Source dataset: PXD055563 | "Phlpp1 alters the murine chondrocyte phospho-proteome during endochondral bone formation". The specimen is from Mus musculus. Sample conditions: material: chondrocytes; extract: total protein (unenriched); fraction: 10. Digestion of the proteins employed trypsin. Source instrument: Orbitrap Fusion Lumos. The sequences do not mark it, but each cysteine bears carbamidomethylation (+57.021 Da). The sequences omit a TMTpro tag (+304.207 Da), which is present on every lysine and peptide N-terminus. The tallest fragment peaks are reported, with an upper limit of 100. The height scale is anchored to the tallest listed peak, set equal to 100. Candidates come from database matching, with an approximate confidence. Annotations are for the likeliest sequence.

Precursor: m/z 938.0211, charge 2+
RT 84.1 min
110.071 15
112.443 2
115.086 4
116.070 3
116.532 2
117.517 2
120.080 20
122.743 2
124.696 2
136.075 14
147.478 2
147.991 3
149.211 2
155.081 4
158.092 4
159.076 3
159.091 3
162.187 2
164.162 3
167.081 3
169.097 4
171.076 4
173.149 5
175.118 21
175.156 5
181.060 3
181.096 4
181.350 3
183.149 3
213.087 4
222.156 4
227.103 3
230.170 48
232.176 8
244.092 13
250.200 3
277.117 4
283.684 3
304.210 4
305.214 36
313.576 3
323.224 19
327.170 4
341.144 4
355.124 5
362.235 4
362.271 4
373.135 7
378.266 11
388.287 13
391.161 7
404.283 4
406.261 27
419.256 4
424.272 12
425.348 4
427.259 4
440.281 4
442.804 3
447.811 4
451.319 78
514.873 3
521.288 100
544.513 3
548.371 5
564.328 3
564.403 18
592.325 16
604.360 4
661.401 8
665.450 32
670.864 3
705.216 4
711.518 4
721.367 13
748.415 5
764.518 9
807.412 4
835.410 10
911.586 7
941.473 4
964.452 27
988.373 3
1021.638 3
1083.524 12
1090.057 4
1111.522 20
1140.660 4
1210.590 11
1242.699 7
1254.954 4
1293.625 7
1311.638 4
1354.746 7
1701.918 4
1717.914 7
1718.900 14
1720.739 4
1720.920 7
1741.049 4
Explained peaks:
  451.319 y1 +K
  564.403 y2 +I
  665.450 y3 +T
  764.518 y4 +V
  911.586 y5 +F
  1354.746 y9
  406.261 b1 +T
  521.288 b2 +N(deam)
  592.325 b3 +A
  721.367 b4 +E
  835.410 b5 +N
  964.452 b6 +E
  1111.522 b7 +F
  1210.590 b8 +V
  1311.638 b9 +T
  1293.625 b9-H2O
  378.266 a1
  564.328 a3
  807.412 a5
  1083.524 a7
  244.092 internal EN
  277.117 internal EF
  355.124 internal ENE-H2O
  373.135 internal ENE
  391.161 internal NEF
  120.080 immonium F
  305.214 whole tag
Sequence: TN(deam)AENEFVTIK
Assignment confidence: 99%
Elemental formula: C71[13C]14H137N15[15N]4O27
Precursor error: -0.3 ppm
Intensity explained: 56%
Bonds covered: 10 of 10
Neutral mass: 1874.028 Da